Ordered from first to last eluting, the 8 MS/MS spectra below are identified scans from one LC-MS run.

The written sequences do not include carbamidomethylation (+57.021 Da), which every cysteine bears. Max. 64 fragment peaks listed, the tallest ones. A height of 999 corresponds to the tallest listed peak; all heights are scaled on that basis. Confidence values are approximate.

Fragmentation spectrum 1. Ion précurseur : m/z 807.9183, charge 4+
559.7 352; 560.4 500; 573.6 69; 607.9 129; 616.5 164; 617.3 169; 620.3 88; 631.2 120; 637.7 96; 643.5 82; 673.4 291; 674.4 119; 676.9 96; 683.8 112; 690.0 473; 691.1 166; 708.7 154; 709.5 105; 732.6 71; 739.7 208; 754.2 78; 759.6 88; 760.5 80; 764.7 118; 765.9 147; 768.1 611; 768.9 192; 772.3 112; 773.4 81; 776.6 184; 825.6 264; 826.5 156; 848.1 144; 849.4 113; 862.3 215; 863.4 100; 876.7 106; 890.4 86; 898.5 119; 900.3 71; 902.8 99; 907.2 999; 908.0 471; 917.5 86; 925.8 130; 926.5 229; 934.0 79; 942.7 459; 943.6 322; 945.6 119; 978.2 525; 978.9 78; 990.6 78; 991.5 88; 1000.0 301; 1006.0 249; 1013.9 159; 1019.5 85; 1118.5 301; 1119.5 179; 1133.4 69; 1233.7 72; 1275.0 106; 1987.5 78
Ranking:
1. ITTDSLLKDESAAAYDGVFLPGGLPGADHLGK (good)
Share of listed intensity explained: 52%
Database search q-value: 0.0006
Protein: DJ-1/PfpI domain-containing protein (TCDM_01533, V5DQT9)
Position in protein: 136-167
Identified fragments:
559.7 352 <y(12)^2>; 560.4 500 <?>; 573.6 69 <?>; 607.9 129 <?>; 616.5 164 <y(13)^2>; 617.3 169 <?>; 620.3 88 <?>; 631.2 120 <b(6)>; 637.7 96 <b(12)^2>; 643.5 82 <?>; 673.4 291 <b(13)^2>; 674.4 119 <?>; 676.9 96 <?>; 683.8 112 <?>; 690.0 473 <y(14)^2>; 691.1 166 <?>; 708.7 154 <b(14)^2>; 709.5 105 <?>; 732.6 71 <?>; 739.7 208 <y(15)^2>; 754.2 78 <?>; 759.6 88 <?>; 760.5 80 <?>; 764.7 118 <?>; 765.9 147 <?>; 768.1 611 <y(16)^2>; 768.9 192 <?>; 772.3 112 <?>; 773.4 81 <?>; 776.6 184 <?>; 825.6 264 <y(17)^2>; 826.5 156 <?>; 848.1 144 <b(16)^2>; 849.4 113 <?>; 862.3 215 <?>; 863.4 100 <?>; 876.7 106 <b(17)^2>; 890.4 86 <y(9)-NH3>; 898.5 119 <?>; 900.3 71 <?>; 902.8 99 <?>; 907.2 999 <y(18)^2 or y(9)>; 908.0 471 <?>; 917.5 86 <?>; 925.8 130 <b(18)^2>; 926.5 229 <?>; 934.0 79 <?>; 942.7 459 <y(19)^2>; 943.6 322 <?>; 945.6 119 <?>; 978.2 525 <y(20)^2>; 978.9 78 <?>; 990.6 78 <b(19)-H2O^2>; 991.5 88 <?>; 1000.0 301 <b(19)^2>; 1006.0 249 <?>; 1013.9 159 <y(21)^2>; 1019.5 85 <?>; 1118.5 301 <y(12)>; 1119.5 179 <y(12) isotope>; 1133.4 69 <b(22)^2>; 1233.7 72 <?>; 1275.0 106 <?>; 1987.5 78 <?>

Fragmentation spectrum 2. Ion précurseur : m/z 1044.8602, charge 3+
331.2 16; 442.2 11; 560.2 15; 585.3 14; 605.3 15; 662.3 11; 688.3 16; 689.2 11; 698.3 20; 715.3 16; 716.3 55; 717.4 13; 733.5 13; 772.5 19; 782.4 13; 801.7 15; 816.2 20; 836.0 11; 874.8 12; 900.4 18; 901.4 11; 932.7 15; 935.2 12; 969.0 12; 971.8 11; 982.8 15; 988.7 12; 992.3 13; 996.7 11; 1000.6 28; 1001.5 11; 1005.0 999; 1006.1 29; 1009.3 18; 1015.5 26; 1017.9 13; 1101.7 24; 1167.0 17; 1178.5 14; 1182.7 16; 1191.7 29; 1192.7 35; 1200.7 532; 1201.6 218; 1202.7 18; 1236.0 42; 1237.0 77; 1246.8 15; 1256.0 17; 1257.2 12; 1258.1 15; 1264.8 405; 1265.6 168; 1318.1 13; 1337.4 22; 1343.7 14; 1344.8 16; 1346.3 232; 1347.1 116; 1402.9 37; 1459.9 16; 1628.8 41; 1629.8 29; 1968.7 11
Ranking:
1. LTNLYGAPTGDTYHPSTPFANLIEIDGVR (firm)
Share of listed intensity explained: 39%
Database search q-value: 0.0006
Protein: Cleavage and polyadenylation specificity factor subunit 2 (TCDM_02044, V5DPB5)
Position in protein: 11-39
Identified fragments:
331.2 16 <?>; 442.2 11 <?>; 560.2 15 <?>; 585.3 14 <?>; 605.3 15 <?>; 662.3 11 <?>; 688.3 16 <?>; 689.2 11 <?>; 698.3 20 <?>; 715.3 16 <?>; 716.3 55 <b(7)-NH3>; 717.4 13 <b(7)-NH3 isotope>; 733.5 13 <?>; 772.5 19 <?>; 782.4 13 <?>; 801.7 15 <?>; 816.2 20 <?>; 836.0 11 <?>; 874.8 12 <?>; 900.4 18 <?>; 901.4 11 <?>; 932.7 15 <?>; 935.2 12 <?>; 969.0 12 <?>; 971.8 11 <?>; 982.8 15 <?>; 988.7 12 <?>; 992.3 13 <?>; 996.7 11 <?>; 1000.6 28 <?>; 1001.5 11 <?>; 1005.0 999 <?>; 1006.1 29 <?>; 1009.3 18 <?>; 1015.5 26 <y(18)^2>; 1017.9 13 <?>; 1101.7 24 <?>; 1167.0 17 <?>; 1178.5 14 <?>; 1182.7 16 <?>; 1191.7 29 <y(22)-H2O^2>; 1192.7 35 <?>; 1200.7 532 <y(22)^2>; 1201.6 218 <?>; 1202.7 18 <?>; 1236.0 42 <y(23)^2>; 1237.0 77 <?>; 1246.8 15 <?>; 1256.0 17 <?>; 1257.2 12 <?>; 1258.1 15 <?>; 1264.8 405 <y(24)^2>; 1265.6 168 <?>; 1318.1 13 <?>; 1337.4 22 <y(25)-H2O^2>; 1343.7 14 <?>; 1344.8 16 <?>; 1346.3 232 <y(25)^2>; 1347.1 116 <?>; 1402.9 37 <y(26)^2>; 1459.9 16 <?>; 1628.8 41 <y(15)>; 1629.8 29 <y(15) isotope>; 1968.7 11 <?>

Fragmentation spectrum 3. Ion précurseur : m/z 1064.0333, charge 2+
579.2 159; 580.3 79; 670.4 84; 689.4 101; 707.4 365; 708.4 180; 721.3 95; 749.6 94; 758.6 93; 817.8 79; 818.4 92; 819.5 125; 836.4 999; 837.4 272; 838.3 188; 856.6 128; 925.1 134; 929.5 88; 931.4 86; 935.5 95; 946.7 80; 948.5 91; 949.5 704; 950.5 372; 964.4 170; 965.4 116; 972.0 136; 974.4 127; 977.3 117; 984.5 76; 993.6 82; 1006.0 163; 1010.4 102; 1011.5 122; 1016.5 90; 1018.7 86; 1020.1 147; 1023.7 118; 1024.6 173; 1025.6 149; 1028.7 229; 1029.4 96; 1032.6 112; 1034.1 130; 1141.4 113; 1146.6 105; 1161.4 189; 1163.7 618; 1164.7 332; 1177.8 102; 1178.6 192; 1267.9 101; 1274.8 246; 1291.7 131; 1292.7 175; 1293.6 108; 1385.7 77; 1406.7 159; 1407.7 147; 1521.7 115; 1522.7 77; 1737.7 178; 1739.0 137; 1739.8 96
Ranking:
1. YLIDTDNETLIEQYLQR (firm)
Share of listed intensity explained: 55%
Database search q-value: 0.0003
Protein: Clathrin heavy chain (TCDM_03193, V5BJW2)
Position in protein: 805-821
Identified fragments:
579.2 159 <y(4)>; 580.3 79 <y(4) isotope>; 670.4 84 <?>; 689.4 101 <y(5)-H2O>; 707.4 365 <y(5)>; 708.4 180 <y(5) isotope>; 721.3 95 <b(6)>; 749.6 94 <?>; 758.6 93 <?>; 817.8 79 <?>; 818.4 92 <b(7)-NH3 or y(6)-H2O>; 819.5 125 <?>; 836.4 999 <y(6)>; 837.4 272 <y(6) isotope>; 838.3 188 <?>; 856.6 128 <?>; 925.1 134 <?>; 929.5 88 <?>; 931.4 86 <?>; 935.5 95 <?>; 946.7 80 <?>; 948.5 91 <?>; 949.5 704 <y(7)>; 950.5 372 <y(7) isotope>; 964.4 170 <b(8)>; 965.4 116 <b(8) isotope>; 972.0 136 <?>; 974.4 127 <?>; 977.3 117 <?>; 984.5 76 <?>; 993.6 82 <?>; 1006.0 163 <?>; 1010.4 102 <?>; 1011.5 122 <?>; 1016.5 90 <?>; 1018.7 86 <?>; 1020.1 147 <?>; 1023.7 118 <?>; 1024.6 173 <?>; 1025.6 149 <?>; 1028.7 229 <?>; 1029.4 96 <?>; 1032.6 112 <?>; 1034.1 130 <?>; 1141.4 113 <?>; 1146.6 105 <y(9)-NH3>; 1161.4 189 <?>; 1163.7 618 <y(9)>; 1164.7 332 <y(9) isotope>; 1177.8 102 <?>; 1178.6 192 <b(10)>; 1267.9 101 <?>; 1274.8 246 <?>; 1291.7 131 <b(11)>; 1292.7 175 <y(10)>; 1293.6 108 <y(10) isotope>; 1385.7 77 <?>; 1406.7 159 <y(11)>; 1407.7 147 <y(11) isotope>; 1521.7 115 <y(12)>; 1522.7 77 <y(12) isotope>; 1737.7 178 <?>; 1739.0 137 <?>; 1739.8 96 <?>

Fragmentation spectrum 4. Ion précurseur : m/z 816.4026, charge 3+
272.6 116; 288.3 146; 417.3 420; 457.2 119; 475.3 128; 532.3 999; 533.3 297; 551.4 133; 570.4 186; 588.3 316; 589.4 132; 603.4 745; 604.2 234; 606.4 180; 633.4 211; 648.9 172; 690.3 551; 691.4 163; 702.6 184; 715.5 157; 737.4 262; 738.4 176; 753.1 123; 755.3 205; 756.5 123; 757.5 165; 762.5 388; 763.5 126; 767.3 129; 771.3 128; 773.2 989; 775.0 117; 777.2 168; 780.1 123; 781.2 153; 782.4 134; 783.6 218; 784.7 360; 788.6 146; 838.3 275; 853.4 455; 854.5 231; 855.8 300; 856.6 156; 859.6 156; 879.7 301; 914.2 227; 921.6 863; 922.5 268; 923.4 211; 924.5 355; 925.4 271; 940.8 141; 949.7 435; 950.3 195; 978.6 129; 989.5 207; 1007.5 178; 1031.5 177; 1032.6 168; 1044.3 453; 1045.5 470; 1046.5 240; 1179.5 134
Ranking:
1. EVYTIMTPVFGEGVAYSAPYPR (firm)
Share of listed intensity explained: 45%
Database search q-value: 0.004
Protein: Lanosterol 14-alpha-demethylase (TCDM_00707, V5C1C6)
Position in protein: 101-122
Identified fragments:
272.6 116 <?>; 288.3 146 <?>; 417.3 420 <?>; 457.2 119 <?>; 475.3 128 <?>; 532.3 999 <y(4)>; 533.3 297 <y(4) isotope>; 551.4 133 <?>; 570.4 186 <?>; 588.3 316 <b(5)-H2O>; 589.4 132 <b(5)-H2O isotope>; 603.4 745 <y(5)>; 604.2 234 <y(5) isotope>; 606.4 180 <b(5)>; 633.4 211 <?>; 648.9 172 <?>; 690.3 551 <y(6)>; 691.4 163 <y(6) isotope>; 702.6 184 <?>; 715.5 157 <?>; 737.4 262 <b(6)>; 738.4 176 <?>; 753.1 123 <?>; 755.3 205 <?>; 756.5 123 <?>; 757.5 165 <?>; 762.5 388 <b(14)^2>; 763.5 126 <?>; 767.3 129 <?>; 771.3 128 <?>; 773.2 989 <?>; 775.0 117 <?>; 777.2 168 <?>; 780.1 123 <?>; 781.2 153 <?>; 782.4 134 <?>; 783.6 218 <?>; 784.7 360 <?>; 788.6 146 <?>; 838.3 275 <b(7)>; 853.4 455 <y(7)>; 854.5 231 <y(7) isotope>; 855.8 300 <y(16)^2>; 856.6 156 <?>; 859.6 156 <?>; 879.7 301 <b(16)^2>; 914.2 227 <?>; 921.6 863 <y(17)^2>; 922.5 268 <?>; 923.4 211 <?>; 924.5 355 <y(8)>; 925.4 271 <?>; 940.8 141 <?>; 949.7 435 <b(18)-H2O^2>; 950.3 195 <?>; 978.6 129 <?>; 989.5 207 <?>; 1007.5 178 <?>; 1031.5 177 <?>; 1032.6 168 <?>; 1044.3 453 <?>; 1045.5 470 <?>; 1046.5 240 <?>; 1179.5 134 <?>

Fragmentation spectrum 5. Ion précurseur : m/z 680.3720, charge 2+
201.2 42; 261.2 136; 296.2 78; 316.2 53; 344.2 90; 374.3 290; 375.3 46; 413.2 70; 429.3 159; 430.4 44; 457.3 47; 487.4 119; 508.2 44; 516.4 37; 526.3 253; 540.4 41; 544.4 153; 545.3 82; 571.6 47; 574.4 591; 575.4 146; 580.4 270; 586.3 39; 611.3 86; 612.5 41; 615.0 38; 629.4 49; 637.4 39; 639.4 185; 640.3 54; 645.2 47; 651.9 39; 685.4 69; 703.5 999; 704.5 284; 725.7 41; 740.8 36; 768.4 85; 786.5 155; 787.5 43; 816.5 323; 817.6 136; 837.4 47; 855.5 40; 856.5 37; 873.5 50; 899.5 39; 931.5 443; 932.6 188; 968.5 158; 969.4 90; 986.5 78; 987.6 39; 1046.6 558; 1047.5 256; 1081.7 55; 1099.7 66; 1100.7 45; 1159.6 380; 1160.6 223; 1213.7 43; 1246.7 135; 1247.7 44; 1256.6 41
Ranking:
1. LSLDDIESIINK (firm)
Share of listed intensity explained: 88%
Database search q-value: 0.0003
Protein: U5 snRNA-associated splicing factor (TCDM_00096, V5C2R5)
Position in protein: 1027-1038
Identified fragments:
201.2 42 <b(2)>; 261.2 136 <y(2)>; 296.2 78 <b(3)-H2O>; 316.2 53 <?>; 344.2 90 <?>; 374.3 290 <y(3)>; 375.3 46 <y(3) isotope>; 413.2 70 <?>; 429.3 159 <b(4)>; 430.4 44 <b(4) isotope>; 457.3 47 <?>; 487.4 119 <y(4)>; 508.2 44 <?>; 516.4 37 <a(5)>; 526.3 253 <b(5)-H2O>; 540.4 41 <?>; 544.4 153 <b(5)>; 545.3 82 <?>; 571.6 47 <?>; 574.4 591 <y(5)>; 575.4 146 <y(5) isotope>; 580.4 270 <y(10)^2>; 586.3 39 <?>; 611.3 86 <?>; 612.5 41 <?>; 615.0 38 <?>; 629.4 49 <a(6)>; 637.4 39 <?>; 639.4 185 <b(6)-H2O>; 640.3 54 <b(6)-H2O isotope>; 645.2 47 <?>; 651.9 39 <?>; 685.4 69 <y(6)-H2O>; 703.5 999 <y(6)>; 704.5 284 <y(6) isotope>; 725.7 41 <?>; 740.8 36 <?>; 768.4 85 <b(7)-H2O>; 786.5 155 <b(7)>; 787.5 43 <b(7) isotope>; 816.5 323 <y(7)>; 817.6 136 <y(7) isotope>; 837.4 47 <?>; 855.5 40 <b(8)-H2O>; 856.5 37 <?>; 873.5 50 <b(8)>; 899.5 39 <?>; 931.5 443 <y(8)>; 932.6 188 <y(8) isotope>; 968.5 158 <b(9)-H2O>; 969.4 90 <b(9)-H2O isotope>; 986.5 78 <b(9)>; 987.6 39 <b(9) isotope>; 1046.6 558 <y(9)>; 1047.5 256 <y(9) isotope>; 1081.7 55 <b(10)-H2O>; 1099.7 66 <b(10)>; 1100.7 45 <b(10) isotope>; 1159.6 380 <y(10)>; 1160.6 223 <y(10) isotope>; 1213.7 43 <b(11)>; 1246.7 135 <y(11)>; 1247.7 44 <y(11) isotope>; 1256.6 41 <?>

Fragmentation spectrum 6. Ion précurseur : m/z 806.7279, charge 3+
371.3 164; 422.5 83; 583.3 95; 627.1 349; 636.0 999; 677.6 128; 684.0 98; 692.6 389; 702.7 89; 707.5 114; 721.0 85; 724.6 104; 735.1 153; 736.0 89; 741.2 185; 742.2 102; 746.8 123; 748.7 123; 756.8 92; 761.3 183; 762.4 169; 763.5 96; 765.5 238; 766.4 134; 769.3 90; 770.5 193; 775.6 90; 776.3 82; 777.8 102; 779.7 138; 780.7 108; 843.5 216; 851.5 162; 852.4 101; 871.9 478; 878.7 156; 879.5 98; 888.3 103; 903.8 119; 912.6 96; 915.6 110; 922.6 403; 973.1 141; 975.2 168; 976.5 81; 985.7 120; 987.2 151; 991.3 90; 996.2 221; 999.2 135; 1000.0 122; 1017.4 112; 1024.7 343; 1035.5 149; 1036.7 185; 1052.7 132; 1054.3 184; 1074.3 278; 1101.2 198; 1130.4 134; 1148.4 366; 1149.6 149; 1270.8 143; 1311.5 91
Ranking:
1. ETSMFYEFLPENSPYLVVPR (good)
Share of listed intensity explained: 40%
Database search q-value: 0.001
Protein: Calpain-like cysteine peptidase (TCDM_09423, V5BEL3)
Position in protein: 594-613
Identified fragments:
371.3 164 <y(3)>; 422.5 83 <?>; 583.3 95 <y(5)>; 627.1 349 <y(11)-H2O^2>; 636.0 999 <y(11)^2>; 677.6 128 <?>; 684.0 98 <?>; 692.6 389 <y(12)^2>; 702.7 89 <?>; 707.5 114 <?>; 721.0 85 <?>; 724.6 104 <?>; 735.1 153 <?>; 736.0 89 <?>; 741.2 185 <b(6)-H2O>; 742.2 102 <b(6)-H2O isotope>; 746.8 123 <?>; 748.7 123 <?>; 756.8 92 <?>; 761.3 183 <?>; 762.4 169 <?>; 763.5 96 <?>; 765.5 238 <?>; 766.4 134 <?>; 769.3 90 <?>; 770.5 193 <?>; 775.6 90 <?>; 776.3 82 <?>; 777.8 102 <?>; 779.7 138 <?>; 780.7 108 <?>; 843.5 216 <y(7)>; 851.5 162 <?>; 852.4 101 <?>; 871.9 478 <?>; 878.7 156 <?>; 879.5 98 <?>; 888.3 103 <b(7)>; 903.8 119 <?>; 912.6 96 <?>; 915.6 110 <?>; 922.6 403 <?>; 973.1 141 <?>; 975.2 168 <b(16)^2>; 976.5 81 <?>; 985.7 120 <y(16)^2>; 987.2 151 <?>; 991.3 90 <?>; 996.2 221 <?>; 999.2 135 <?>; 1000.0 122 <?>; 1017.4 112 <b(8)-H2O>; 1024.7 343 <b(17)^2>; 1035.5 149 <b(8)>; 1036.7 185 <?>; 1052.7 132 <?>; 1054.3 184 <?>; 1074.3 278 <b(18)^2>; 1101.2 198 <?>; 1130.4 134 <b(9)-H2O>; 1148.4 366 <b(9)>; 1149.6 149 <?>; 1270.8 143 <y(11)>; 1311.5 91 <?>

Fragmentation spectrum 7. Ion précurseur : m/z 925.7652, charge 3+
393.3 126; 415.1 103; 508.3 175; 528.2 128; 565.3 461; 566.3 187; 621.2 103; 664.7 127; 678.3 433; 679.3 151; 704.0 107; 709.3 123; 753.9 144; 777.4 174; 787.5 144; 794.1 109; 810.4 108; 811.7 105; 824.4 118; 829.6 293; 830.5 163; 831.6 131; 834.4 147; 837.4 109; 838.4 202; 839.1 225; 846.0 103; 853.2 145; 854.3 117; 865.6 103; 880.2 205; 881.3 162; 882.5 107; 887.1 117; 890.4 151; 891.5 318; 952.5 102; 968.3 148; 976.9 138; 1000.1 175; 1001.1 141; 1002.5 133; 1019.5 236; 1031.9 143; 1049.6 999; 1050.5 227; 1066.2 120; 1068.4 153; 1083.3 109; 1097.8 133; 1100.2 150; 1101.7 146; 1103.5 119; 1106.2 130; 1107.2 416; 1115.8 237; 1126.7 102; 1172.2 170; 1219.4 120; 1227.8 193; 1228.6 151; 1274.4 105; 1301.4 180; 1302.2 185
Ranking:
1. ETSDLYDGSSLTADMAVQNVIGDAFR (firm)
Share of listed intensity explained: 51%
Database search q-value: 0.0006
Protein: Putative 2-aminoethylphosphonate:pyruvateaminotransferase-likeprotein,putative (TCDM_03984, V5DIW5)
Position in protein: 269-294
Identified fragments:
393.3 126 <y(3)>; 415.1 103 <b(4)-H2O>; 508.3 175 <y(4)>; 528.2 128 <b(5)-H2O or b(10)^2>; 565.3 461 <y(5)>; 566.3 187 <y(5) isotope>; 621.2 103 <?>; 664.7 127 <?>; 678.3 433 <y(6)>; 679.3 151 <y(6) isotope>; 704.0 107 <?>; 709.3 123 <b(6)>; 753.9 144 <y(14)^2>; 777.4 174 <y(7)>; 787.5 144 <?>; 794.1 109 <b(15)^2>; 810.4 108 <?>; 811.7 105 <?>; 824.4 118 <b(7)>; 829.6 293 <b(16)^2>; 830.5 163 <?>; 831.6 131 <?>; 834.4 147 <?>; 837.4 109 <?>; 838.4 202 <?>; 839.1 225 <?>; 846.0 103 <?>; 853.2 145 <?>; 854.3 117 <?>; 865.6 103 <?>; 880.2 205 <?>; 881.3 162 <?>; 882.5 107 <?>; 887.1 117 <?>; 890.4 151 <?>; 891.5 318 <y(8)>; 952.5 102 <?>; 968.3 148 <b(9)>; 976.9 138 <y(19)^2>; 1000.1 175 <b(19)^2>; 1001.1 141 <?>; 1002.5 133 <y(9)-NH3>; 1019.5 236 <y(9)>; 1031.9 143 <?>; 1049.6 999 <b(20)^2>; 1050.5 227 <?>; 1066.2 120 <?>; 1068.4 153 <?>; 1083.3 109 <?>; 1097.8 133 <?>; 1100.2 150 <?>; 1101.7 146 <?>; 1103.5 119 <?>; 1106.2 130 <b(21)^2>; 1107.2 416 <?>; 1115.8 237 <y(21)^2>; 1126.7 102 <?>; 1172.2 170 <y(22)^2>; 1219.4 120 <?>; 1227.8 193 <b(24)^2>; 1228.6 151 <?>; 1274.4 105 <?>; 1301.4 180 <b(25)^2>; 1302.2 185 <?>

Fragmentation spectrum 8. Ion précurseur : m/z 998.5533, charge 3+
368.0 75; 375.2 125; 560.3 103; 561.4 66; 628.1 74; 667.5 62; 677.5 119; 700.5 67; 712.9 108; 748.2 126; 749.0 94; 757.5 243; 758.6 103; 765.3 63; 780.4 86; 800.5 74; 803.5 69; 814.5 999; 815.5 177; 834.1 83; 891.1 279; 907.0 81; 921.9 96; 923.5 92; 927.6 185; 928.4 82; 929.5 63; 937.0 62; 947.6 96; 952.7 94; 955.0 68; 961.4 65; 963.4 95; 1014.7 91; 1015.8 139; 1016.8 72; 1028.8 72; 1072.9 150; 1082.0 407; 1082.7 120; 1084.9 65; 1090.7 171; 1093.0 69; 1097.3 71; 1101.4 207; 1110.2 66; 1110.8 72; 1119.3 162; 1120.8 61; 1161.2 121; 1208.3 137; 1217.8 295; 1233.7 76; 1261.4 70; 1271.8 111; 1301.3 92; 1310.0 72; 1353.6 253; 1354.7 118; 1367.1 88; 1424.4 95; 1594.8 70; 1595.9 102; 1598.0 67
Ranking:
1. ILSGSEDTPQLLVAAVQGLSSLGPVSVLDK (good)
Share of listed intensity explained: 48%
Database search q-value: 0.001
Protein: Uncharacterized protein (TCDM_06825, V5BFQ6)
Position in protein: 118-147
Identified fragments:
368.0 75 <?>; 375.2 125 <y(3)>; 560.3 103 <?>; 561.4 66 <?>; 628.1 74 <?>; 667.5 62 <?>; 677.5 119 <b(13)^2>; 700.5 67 <y(14)^2>; 712.9 108 <b(14)^2>; 748.2 126 <b(15)^2>; 749.0 94 <?>; 757.5 243 <y(7)>; 758.6 103 <y(7) isotope>; 765.3 63 <?>; 780.4 86 <?>; 800.5 74 <?>; 803.5 69 <b(8)>; 814.5 999 <y(8)>; 815.5 177 <y(8) isotope>; 834.1 83 <?>; 891.1 279 <?>; 907.0 81 <?>; 921.9 96 <?>; 923.5 92 <?>; 927.6 185 <y(9)>; 928.4 82 <y(9) isotope>; 929.5 63 <?>; 937.0 62 <?>; 947.6 96 <?>; 952.7 94 <?>; 955.0 68 <?>; 961.4 65 <?>; 963.4 95 <?>; 1014.7 91 <y(10)>; 1015.8 139 <?>; 1016.8 72 <?>; 1028.8 72 <?>; 1072.9 150 <?>; 1082.0 407 <b(22)-H2O^2>; 1082.7 120 <?>; 1084.9 65 <?>; 1090.7 171 <b(22)^2>; 1093.0 69 <?>; 1097.3 71 <?>; 1101.4 207 <?>; 1110.2 66 <b(23)-H2O^2>; 1110.8 72 <?>; 1119.3 162 <b(23)^2>; 1120.8 61 <?>; 1161.2 121 <?>; 1208.3 137 <b(25)-H2O^2>; 1217.8 295 <?>; 1233.7 76 <?>; 1261.4 70 <?>; 1271.8 111 <y(13)>; 1301.3 92 <b(27)-H2O^2>; 1310.0 72 <?>; 1353.6 253 <?>; 1354.7 118 <?>; 1367.1 88 <b(28)^2>; 1424.4 95 <b(29)^2>; 1594.8 70 <b(16)>; 1595.9 102 <?>; 1598.0 67 <?>

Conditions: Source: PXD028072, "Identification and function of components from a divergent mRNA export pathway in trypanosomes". The biological source of the sample is Trypanosoma cruzi Dm28c. The sample: strain: Dm28c; treatment: pull-down bait TcSub2. enzyme=trypsin. Spectrometer: LTQ Orbitrap XL ETD. MS2 resolution: low (0.5 m/z tolerance).